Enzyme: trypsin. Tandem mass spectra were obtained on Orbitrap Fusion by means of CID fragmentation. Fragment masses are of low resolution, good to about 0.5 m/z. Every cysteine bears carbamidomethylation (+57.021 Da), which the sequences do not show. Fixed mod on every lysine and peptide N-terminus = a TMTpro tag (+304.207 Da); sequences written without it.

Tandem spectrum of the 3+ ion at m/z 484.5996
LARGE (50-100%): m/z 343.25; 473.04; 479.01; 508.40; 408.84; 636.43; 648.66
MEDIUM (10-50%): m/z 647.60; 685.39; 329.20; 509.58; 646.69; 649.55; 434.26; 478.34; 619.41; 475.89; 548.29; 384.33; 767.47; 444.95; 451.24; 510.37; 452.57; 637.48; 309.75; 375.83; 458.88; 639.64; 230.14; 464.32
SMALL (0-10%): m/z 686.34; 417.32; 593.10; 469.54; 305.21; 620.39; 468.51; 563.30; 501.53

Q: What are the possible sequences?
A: ENHMQGK [99%]

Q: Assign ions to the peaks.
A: b3^2+ = 343.25; y4^2+ = 384.33; b4^2+ = 408.84; b1 = 434.26; y1 = 451.24; b5^2+ = 473.04; p-18^3+ = 479.01; y2 = 508.40; y2 isotope = 509.58; b2 = 548.29; y3-17 = 619.41; y3-17 isotope = 620.39; y3 = 636.43; y3 isotope = 637.48; b3 = 685.39; b3 isotope = 686.34; y4 = 767.47

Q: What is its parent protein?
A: Kinesin-like protein KIF23 (KIF23, Q02241), residues 537 to 543.